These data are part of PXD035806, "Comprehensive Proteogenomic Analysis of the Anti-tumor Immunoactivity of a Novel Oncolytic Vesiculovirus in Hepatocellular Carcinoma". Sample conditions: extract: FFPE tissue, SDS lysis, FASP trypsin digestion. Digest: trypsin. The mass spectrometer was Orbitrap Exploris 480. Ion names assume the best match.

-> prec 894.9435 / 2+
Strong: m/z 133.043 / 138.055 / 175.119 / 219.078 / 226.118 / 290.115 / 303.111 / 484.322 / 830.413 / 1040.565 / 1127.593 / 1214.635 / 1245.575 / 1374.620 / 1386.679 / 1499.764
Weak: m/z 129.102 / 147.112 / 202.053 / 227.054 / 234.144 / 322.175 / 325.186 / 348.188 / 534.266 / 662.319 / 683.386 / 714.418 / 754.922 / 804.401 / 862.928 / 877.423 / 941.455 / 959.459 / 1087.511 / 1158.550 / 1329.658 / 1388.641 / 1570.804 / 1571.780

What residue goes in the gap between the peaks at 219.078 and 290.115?
Here the gap is 71.037, a match for alanine (A) with its residue mass of 71.037.

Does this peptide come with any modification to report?
Yes, it bears oxidation on M2.

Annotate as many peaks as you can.
y1 175.119, b2 219.078, b3-CH4SO 226.118, b3 290.115, y4 484.322, y6 714.418, y9 1040.565, y10 1127.593, y11 1214.635, y12 1329.658, y13 1386.679, y14 1499.764, y15 1570.804

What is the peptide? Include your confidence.
AM[+15.9949]ALGDSSPQTTEPVLR, 99%

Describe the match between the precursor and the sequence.
The m/z calculates to 894.9435, so the error is 0.0 ppm.